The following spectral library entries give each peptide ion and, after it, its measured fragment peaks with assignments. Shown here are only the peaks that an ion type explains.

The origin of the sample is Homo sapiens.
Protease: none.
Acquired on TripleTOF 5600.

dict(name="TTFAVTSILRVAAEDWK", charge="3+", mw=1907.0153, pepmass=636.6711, x=[120.082, 130.089, 203.098, 333.190, 694.875, 719.332, 744.420, 771.411, 853.473, 853.988, 1287.720, 1388.739, 1487.817, 1558.828, 1558.860, 1705.910, 1788.952, 1806.944], intensity=[14, 11, 10, 15, 10, 10, 11, 10, 63, 15, 20, 36, 39, 43, 64, 100, 11, 14], annotation=["immonium F", "y1-NH3", "b2", "y2", "y12++", "y6", "y13++", "y14-NH3++", "y15++", "y15++ iso1", "y11", "y12", "y13", "b15-NH3", "y14", "y15", "y16-H2O", "y16"])
Reliability: probable, 90%

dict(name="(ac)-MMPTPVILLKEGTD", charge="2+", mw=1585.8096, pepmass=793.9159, x=[310.209, 395.227, 423.295, 508.320, 531.251, 536.375, 549.251, 584.331, 641.882, 644.337, 662.329, 757.420, 775.418, 888.507, 1084.623, 1282.738, 1395.738, 1413.774], intensity=[27, 29, 19, 21, 21, 22, 33, 23, 25, 23, 65, 36, 44, 100, 87, 40, 38, 53], annotation=["internal-PVI", "internal-PTPV", "internal-PVIL", "internal-PTPVI", "y5-H2O", "internal-PVILL", "y5", "y11-H2O++", "y12++", "y6-H2O", "y6", "y7-H2O", "y7", "y8", "y10", "y12", "y13-H2O", "y13"])
Reliability: confident, 99%

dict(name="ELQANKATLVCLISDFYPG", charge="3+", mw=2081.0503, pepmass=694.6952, x=[120.081, 136.077, 173.089, 215.139, 353.179, 371.196, 417.219, 424.205, 534.803, 577.301, 586.322, 642.866, 666.355, 684.367, 699.406, 727.408, 737.389, 755.413, 800.417, 838.443, 856.429, 856.456, 951.534, 955.475, 969.532, 1050.580, 1068.612, 1153.592, 1171.610, 1266.693, 1284.707, 1581.854], intensity=[25, 22, 100, 11, 17, 7, 13, 8, 6, 9, 10, 17, 6, 14, 11, 13, 8, 8, 7, 16, 11, 9, 12, 7, 24, 10, 14, 13, 47, 11, 14, 9], annotation=["immonium F", "immonium Y", "y2", "a2", "b3-H2O", "b3", "internal-TLVC", "b4-H2O", "b10++", "b11-H2O++", "b11++", "b12++", "b6-H2O", "b6", "b13++", "a7", "b7-H2O", "b7", "b15++", "b8-H2O", "y16++", "b8", "b9-H2O", "b17++", "b9", "b10-H2O", "b10", "b11-H2O", "b11", "b12-H2O", "b12", "b15-H2O"])
Reliability: confident, 99%

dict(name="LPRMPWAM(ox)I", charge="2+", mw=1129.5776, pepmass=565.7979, x=[215.140, 279.139, 367.243, 498.280, 533.799, 571.275, 633.310, 739.379, 753.414, 781.420, 824.466, 852.464, 920.447, 935.487], intensity=[18, 24, 18, 20, 23, 14, 24, 24, 53, 50, 48, 100, 10, 10], annotation=["y2-CH4SO", "y2", "b3", "b4", "p-CH4SO++", "internal-RMPW", "y5", "internal-PRMPWA", "a6", "b6", "a7", "b7", "y7", "b8-CH4SO"])
Reliability: confident, 99%

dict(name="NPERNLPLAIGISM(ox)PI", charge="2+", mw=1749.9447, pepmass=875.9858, x=[229.152, 463.226, 497.256, 503.270, 707.345, 724.356, 843.977, 934.505, 963.604, 1005.559, 1090.649, 1118.648, 1175.653, 1260.759, 1288.749, 1357.747, 1375.781, 1458.832], intensity=[100, 22, 26, 23, 14, 18, 19, 32, 19, 46, 27, 68, 52, 46, 46, 22, 18, 37], annotation=["y2", "y4", "b4", "b9++", "b6-NH3", "b6", "p-CH4SO++", "b8", "y10-CH4SO", "b9", "a10", "b10", "b11", "a12", "b12", "b13-H2O", "b13", "b14-CH4SO"])
Reliability: confident, 99%